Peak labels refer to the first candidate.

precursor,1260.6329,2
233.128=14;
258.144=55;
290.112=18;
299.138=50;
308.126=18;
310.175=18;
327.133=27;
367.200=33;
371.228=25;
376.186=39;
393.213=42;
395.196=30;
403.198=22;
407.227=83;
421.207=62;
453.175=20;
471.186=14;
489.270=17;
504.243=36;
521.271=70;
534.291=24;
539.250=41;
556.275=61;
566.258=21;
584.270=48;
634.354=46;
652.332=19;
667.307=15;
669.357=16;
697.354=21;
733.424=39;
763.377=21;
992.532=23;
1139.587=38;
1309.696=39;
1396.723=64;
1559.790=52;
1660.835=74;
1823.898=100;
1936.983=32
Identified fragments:
310.175	y(2) +YK
407.227	y(3) +P
521.271	y(4) +N
634.354	y(5) +I
733.424	y(6) +V
1139.587	y(9) +FC[Carbamidomethyl]V
1309.696	y(11) +GL
1396.723	y(12) +S
1559.790	y(13) +Y
1660.835	y(14) +T
1823.898	y(15) +Y
1936.983	y(16) +I
327.133	b(2) +YY
471.186	b(4) +SG
584.270	b(5) +L
697.354	b(6) +I
504.243	y(4)-NH3
453.175	b(4)-H2O
566.258	b(5)-H2O
299.138	a(2)
556.275	a(5)
669.357	a(6)
258.144	internal SGL
371.228	internal SGLI
421.207	internal YSGL
Assignment: YYSGLIYTYSGLFC[Carbamidomethyl]VVINPYK (99%)
Modifications: carbamidomethylation on C14; Chemical formula: C122H174N24O32S; Monoisotopic mass: 2519.2447 Da; Explained intensity: 75%; Residues whose order the peaks leave open: S3-G4, G11-L12, F13-V15, Y20-K21

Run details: The specimen is from Rattus norvegicus. Experimental condition: material: bone marrow mesenchymal stem cells (lysate); pull-down: anti-IPO7 antibody; extract: immunoprecipitate. Cleaved with trypsin. The instrument used was Q Exactive. Fragment m/z values are singly charged equivalents where a charge could be assigned, and as recorded otherwise.